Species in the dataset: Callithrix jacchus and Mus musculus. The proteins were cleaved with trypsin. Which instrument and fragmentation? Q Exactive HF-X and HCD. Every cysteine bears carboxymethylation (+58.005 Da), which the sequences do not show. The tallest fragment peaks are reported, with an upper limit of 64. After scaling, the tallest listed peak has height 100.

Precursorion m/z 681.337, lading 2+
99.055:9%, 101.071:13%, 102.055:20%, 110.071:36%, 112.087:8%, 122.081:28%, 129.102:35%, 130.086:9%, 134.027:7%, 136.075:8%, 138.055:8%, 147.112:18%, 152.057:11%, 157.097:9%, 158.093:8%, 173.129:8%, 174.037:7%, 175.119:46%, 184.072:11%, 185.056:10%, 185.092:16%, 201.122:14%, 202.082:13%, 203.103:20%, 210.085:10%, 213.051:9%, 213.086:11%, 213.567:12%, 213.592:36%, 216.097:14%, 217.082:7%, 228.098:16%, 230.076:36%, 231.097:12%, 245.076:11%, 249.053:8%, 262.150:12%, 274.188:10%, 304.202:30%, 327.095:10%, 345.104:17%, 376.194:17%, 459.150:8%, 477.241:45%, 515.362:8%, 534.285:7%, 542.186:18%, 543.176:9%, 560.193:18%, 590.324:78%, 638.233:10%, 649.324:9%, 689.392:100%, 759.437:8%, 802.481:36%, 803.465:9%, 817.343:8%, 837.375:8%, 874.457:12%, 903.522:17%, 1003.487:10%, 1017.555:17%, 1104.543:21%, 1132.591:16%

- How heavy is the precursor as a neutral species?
  1360.659 Da, found by subtracting 1.00728 from the m/z and multiplying the difference by 2.

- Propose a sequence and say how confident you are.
  NDDNTIVITSNR (0.99)

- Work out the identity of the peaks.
  immonium R-NH3 = 112.09; y1-NH3 = 158.09; y1 = 175.12; a2 = 202.08; b2-NH3 = 213.05; internal NT = 216.10; b2 = 230.08; b3-H2O = 327.10; b3 = 345.10; y3 = 376.19; b4 = 459.15; y4 = 477.24; b5-H2O = 542.19; b5 = 560.19; y5 = 590.32; y6 = 689.39; y7 = 802.48; y8 = 903.52; y9 = 1017.56; y10 = 1132.59

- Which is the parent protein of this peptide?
  Protein SCAI (Scai, Q8C8N2, Mus musculus), residues 244 to 255 (other genes whose proteins hold it: 1).

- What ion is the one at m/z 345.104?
  The signal at m/z 345.104 corresponds to b3, namely the first 3 residues (NDD), charge 1+.

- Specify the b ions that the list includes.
  b2, b3, b4 and b5.